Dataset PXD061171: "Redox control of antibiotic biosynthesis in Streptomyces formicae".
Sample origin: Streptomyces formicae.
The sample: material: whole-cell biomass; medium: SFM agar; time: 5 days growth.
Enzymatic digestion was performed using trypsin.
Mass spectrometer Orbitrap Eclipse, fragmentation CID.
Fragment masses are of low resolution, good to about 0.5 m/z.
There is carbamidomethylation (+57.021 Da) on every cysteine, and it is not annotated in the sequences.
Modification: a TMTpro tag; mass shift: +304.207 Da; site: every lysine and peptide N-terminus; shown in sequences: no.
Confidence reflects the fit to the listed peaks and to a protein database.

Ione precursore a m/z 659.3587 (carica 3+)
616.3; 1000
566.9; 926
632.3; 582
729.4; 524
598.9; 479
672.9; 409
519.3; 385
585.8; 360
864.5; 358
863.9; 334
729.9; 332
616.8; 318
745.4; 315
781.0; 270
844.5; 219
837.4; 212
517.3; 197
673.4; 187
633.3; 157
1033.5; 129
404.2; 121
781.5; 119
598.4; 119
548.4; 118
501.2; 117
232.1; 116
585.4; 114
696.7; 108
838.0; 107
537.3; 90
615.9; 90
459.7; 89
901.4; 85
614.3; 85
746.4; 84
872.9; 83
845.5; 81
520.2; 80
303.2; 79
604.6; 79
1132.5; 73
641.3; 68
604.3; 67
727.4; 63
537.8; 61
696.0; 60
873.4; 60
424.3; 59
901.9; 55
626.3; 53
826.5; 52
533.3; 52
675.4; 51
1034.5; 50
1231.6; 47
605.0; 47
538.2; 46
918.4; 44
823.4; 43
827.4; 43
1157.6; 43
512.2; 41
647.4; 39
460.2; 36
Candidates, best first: {"EGIADGADVVLIDTAGR": "99%"}
Modifications: only the fixed ones; Molecular formula: C78[13C]7H143N21[15N]2O30; Calculated mass: 1975.0547 Da; Precursor mass error: -0.2 ppm; Share of listed intensity explained: 62%; Bond coverage: 12 of 16; From protein: Signal recognition particle receptor FtsY (ftsY, A0A291QGP8); Species: Streptomyces formicae; Neutral mass: 1975.054 Da; Residues whose order the peaks leave open: E1-I3, D5-A7
Explained peaks: 616.3 (b10++), 566.9 (b9++), 632.3 (y6), 729.4 (b12++), 672.9 (b11++), 519.3 (y5), 863.9 (b15-H2O++), 745.4 (y7), 844.5 (y8), 837.4 (b14++), 517.3 (b8++), 633.3 (y6 13C), 1033.5 (b8), 404.2 (y4), 501.2 (y5-H2O), 232.1 (y2), 901.4 (b16++), 614.3 (y6-H2O), 746.4 (y7 13C), 872.9 (b15++), 845.5 (y8 13C), 520.2 (y5 13C), 303.2 (y3), 1132.5 (b9), 604.3 (b3), 727.4 (y7-H2O), 826.5 (y8-H2O), 675.4 (b4), 1034.5 (b8 13C), 1231.6 (b10), 918.4 (b7), 647.4 (a4)